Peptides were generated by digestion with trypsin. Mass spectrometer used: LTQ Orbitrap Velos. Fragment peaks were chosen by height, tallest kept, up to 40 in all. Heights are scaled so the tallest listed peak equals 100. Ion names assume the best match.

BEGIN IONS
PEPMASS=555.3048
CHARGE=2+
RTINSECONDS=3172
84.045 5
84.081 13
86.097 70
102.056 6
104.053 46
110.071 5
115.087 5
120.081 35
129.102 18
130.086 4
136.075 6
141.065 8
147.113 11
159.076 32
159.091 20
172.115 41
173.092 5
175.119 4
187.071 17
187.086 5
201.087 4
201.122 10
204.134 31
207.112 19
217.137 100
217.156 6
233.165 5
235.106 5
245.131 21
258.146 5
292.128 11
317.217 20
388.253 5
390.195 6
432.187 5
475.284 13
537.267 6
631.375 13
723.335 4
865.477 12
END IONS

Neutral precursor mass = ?
The value is 1108.595 Da, the product of (m/z − 1.00728) and 2.

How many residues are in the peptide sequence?
11 residues.

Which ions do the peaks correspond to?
{"y1": 147.113, "y2": 204.134, "y3": 317.217, "y4": 388.253, "y5": 475.284, "y7": 631.375, "y9": 865.477, "b2": 245.131, "y1-H2O": 129.102, "y1-NH3": 130.086, "a2": 217.137, "int SA-H2O": 141.065, "int SA": 159.076, "int LS": 201.122, "int SF-CO": 207.112, "int SF": 235.106, "int VSA": 258.146, "int SFG": 292.128, "Imm-K-NH3": 84.081, "Imm-L/I": 86.097, "Imm-M": 104.053, "Imm-F": 120.081}

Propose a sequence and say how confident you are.
MLSFGVSALGK
Confidence: firm
Could also be: none

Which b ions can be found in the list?
b2.

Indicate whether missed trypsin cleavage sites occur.
Missed sites: 0.

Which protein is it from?
Protein AHNAK2 (AHNAK2, Q8IVF2), residues 2325 to 2335.

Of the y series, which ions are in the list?
y1, y2, y3, y4, y5, y7 and y9.